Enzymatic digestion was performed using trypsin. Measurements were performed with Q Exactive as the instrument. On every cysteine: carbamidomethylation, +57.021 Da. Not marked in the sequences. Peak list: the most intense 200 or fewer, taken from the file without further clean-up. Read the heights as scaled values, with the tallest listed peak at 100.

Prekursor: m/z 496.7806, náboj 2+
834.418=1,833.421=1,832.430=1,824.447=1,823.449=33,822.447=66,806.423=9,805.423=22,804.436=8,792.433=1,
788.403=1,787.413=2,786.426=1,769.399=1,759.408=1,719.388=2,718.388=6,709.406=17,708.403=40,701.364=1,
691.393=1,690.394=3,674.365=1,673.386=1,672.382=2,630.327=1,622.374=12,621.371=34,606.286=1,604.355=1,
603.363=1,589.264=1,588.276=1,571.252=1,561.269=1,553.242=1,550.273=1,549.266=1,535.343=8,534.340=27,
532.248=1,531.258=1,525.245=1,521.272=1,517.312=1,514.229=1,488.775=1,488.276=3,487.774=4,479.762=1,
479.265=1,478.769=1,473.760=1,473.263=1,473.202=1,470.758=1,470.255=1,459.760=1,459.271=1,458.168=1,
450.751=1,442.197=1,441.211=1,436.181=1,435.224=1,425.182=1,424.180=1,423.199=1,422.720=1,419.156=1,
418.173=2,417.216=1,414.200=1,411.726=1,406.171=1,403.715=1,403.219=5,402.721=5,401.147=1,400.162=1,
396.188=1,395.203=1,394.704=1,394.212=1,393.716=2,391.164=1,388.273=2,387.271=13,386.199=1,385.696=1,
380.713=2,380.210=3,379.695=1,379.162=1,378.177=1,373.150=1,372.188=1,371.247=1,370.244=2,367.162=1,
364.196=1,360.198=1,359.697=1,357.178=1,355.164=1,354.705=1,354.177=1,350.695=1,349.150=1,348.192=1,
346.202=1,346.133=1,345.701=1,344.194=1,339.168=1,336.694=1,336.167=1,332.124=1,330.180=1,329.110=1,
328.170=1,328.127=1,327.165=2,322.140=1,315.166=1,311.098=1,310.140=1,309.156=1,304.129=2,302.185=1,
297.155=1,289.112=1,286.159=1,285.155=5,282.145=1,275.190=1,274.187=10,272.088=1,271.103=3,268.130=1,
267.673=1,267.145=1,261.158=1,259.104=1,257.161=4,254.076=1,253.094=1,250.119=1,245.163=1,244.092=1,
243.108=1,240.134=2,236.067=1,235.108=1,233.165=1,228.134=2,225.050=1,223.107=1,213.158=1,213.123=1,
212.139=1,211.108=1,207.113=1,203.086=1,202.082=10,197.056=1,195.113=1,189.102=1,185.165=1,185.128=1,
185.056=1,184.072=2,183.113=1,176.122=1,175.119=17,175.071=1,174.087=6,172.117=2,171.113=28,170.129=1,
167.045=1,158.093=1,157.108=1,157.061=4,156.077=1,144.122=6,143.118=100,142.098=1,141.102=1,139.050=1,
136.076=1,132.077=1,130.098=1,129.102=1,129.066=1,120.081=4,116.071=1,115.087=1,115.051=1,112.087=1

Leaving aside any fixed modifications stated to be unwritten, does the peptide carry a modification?
No, none to report.

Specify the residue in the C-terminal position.
Arginine (R)

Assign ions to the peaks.
y1 +R = 175.119; y2 +V = 274.187; y3 +I = 387.271; y4 +F = 534.340; y4++ = 267.673; y5 +S = 621.371; y6 +S = 708.403; y6++ = 354.705; y7 +N = 822.447; y7++ = 411.726; b2 +GL = 171.113; b3 +N = 285.155; b4 +S = 372.188; b6 +SF = 606.286; y1-H2O = 157.108; y1-NH3 = 158.093; y3-NH3 = 370.244; y4-NH3 = 517.312; y5-H2O = 603.363; y5-H2O++ = 302.185; y6-H2O = 690.394; y6-H2O++ = 345.701; y7-H2O = 804.436; y7-NH3 = 805.423; y7-H2O++ = 402.721; y8-NH3++ = 459.760; b3-H2O = 267.145; b3-NH3 = 268.130; b4-H2O = 354.177; b4-NH3 = 355.164; b5-H2O = 441.211; b5-NH3 = 442.197; b6-H2O = 588.276; b6-NH3 = 589.264; b7-H2O = 701.364; a2 = 143.118; a3 = 257.161; a4 = 344.194; p-H2O++ = 487.774; SS-H2O internal = 157.061; NS-CO internal = 174.087; SS internal = 175.071; NS-H2O internal = 184.072; IV-CO internal = 185.165; NS internal = 202.082; SF-CO internal = 207.113; IV internal = 213.158; LN internal = 228.134; FI-CO internal = 233.165; SF internal = 235.108; FI internal = 261.158; NSS-H2O internal = 271.103; NSS internal = 289.112; LNS-H2O internal = 297.155; SSF-H2O internal = 304.129; LNS internal = 315.166; SSF internal = 322.140; SFI-H2O internal = 330.180; SFI internal = 348.192; SSFI internal = 435.224; NSSF internal = 436.181; Imm-R-NH3 = 112.087; Imm-F = 120.081; a2 13C = 144.122; b2 13C = 172.117; y1 13C = 176.122; NS internal 13C = 203.086; y2 13C = 275.190; b3 13C = 286.159; y6-H2O++ 13C = 346.202; y3-NH3 13C = 371.247; y3 13C = 388.273; y7-H2O++ 13C = 403.219; p-H2O++ 13C = 488.276; p-H2O++ 13C2 = 488.775; y4 13C = 535.343; y5 13C = 622.374; y6-H2O 13C = 691.393; y6 13C = 709.406; y7-NH3 13C = 806.423; y7 13C = 823.449; y7 13C2 = 824.447

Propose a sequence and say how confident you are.
GLNSSFIVR [secure]

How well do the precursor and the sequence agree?
With a calculated m/z of 496.7798, the error comes to +1.6 ppm.